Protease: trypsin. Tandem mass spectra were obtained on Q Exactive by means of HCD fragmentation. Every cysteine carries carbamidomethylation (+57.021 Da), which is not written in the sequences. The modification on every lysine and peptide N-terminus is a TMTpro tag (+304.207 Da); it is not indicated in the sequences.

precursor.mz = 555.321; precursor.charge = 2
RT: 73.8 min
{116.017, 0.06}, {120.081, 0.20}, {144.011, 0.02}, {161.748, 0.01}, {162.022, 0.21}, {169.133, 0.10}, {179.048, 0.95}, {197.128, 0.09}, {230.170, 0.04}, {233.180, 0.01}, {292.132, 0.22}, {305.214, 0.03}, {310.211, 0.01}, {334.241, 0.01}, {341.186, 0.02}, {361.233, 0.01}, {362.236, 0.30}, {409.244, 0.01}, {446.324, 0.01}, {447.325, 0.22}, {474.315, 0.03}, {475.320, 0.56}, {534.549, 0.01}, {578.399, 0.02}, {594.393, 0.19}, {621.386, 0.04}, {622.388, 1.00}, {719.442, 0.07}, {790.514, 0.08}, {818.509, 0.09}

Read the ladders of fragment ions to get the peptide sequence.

The precursor's neutral mass is 1108.627 Da, given m/z 555.321 and charge 2+.

b series, N-terminal end first, starting from the mass of a proton (1.007):
b1 362.236: +361.229 = G with the terminal +304.21
b2 475.320: +113.084 = L/I
b3 622.388: +147.068 = F
b4 719.442: +97.054 = P
b5 818.509: +99.067 = V
Beyond the last b ion, up to the whole peptide (MH+, less water): 273.12 = perhaps C(+57.02) + L/I, or S + W (order unknown)

That gives GLFPV[gap 273.12]; these steps do not settle the rest. I and L are not distinguished.

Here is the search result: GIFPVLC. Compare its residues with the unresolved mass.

- LC[Carbamidomethyl]: calculated 273.115, observed 273.12
The whole peptide comes to 1108.628 Da, against 1108.627 measured.

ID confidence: 99%
Ions assigned: y1 +C (179.048) | y2 +L (292.132) | b1 +G (362.236) | b2 +I (475.320) | b3 +F (622.388) | b4 +P (719.442) | b5 +V (818.509) | a1 (334.241) | a2 (447.325) | a3 (594.393) | a5 (790.514) | int(PV-CO) (169.133) | int(PV) (197.128) | int(PVL) (310.211) | F immonium (120.081) | intact tag (305.214)